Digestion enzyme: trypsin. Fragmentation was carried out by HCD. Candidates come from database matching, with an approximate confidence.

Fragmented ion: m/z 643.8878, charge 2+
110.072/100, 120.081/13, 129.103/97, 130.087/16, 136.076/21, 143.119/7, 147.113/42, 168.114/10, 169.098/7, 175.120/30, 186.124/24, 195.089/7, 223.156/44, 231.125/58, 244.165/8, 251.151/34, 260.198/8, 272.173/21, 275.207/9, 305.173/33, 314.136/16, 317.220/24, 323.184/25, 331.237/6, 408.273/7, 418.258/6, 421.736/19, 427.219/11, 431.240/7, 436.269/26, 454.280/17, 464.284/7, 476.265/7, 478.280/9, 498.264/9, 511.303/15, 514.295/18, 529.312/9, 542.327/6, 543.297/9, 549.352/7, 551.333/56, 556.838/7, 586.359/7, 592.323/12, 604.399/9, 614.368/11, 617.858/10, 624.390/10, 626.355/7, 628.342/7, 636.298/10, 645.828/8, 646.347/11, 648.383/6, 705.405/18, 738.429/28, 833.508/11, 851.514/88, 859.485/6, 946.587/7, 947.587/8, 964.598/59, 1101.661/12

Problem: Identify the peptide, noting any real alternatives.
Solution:
- GKHILNLGHGIK: almost certain

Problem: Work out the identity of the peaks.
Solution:
110.072,imm. H
129.103,y_1-H2O
130.087,y_1-NH3
147.113,y_1
168.114,b_2-H2O
169.098,b_2-NH3
186.124,b_2
195.089,int. GH
223.156,int. HI-CO
251.151,int. HI
260.198,y_2
305.173,b_3-H2O
317.220,y_3
323.184,b_3
408.273,a_4
418.258,b_4-H2O
436.269,b_4
454.280,y_4
478.280,int. HILN
511.303,y_5
514.295,b_10(2+)
549.352,b_5
551.333,y_10(2+)
624.390,y_6
738.429,y_7
833.508,b_8
851.514,y_8
964.598,y_9
1101.661,y_10

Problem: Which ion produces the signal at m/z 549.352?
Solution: m/z 549.352 is labelled b_5, which refers to the first 5 residues (GKHIL), charge 1+.

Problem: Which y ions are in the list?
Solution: y1, y2, y3, y4, y5, y6, y7, y8, y9 and y10.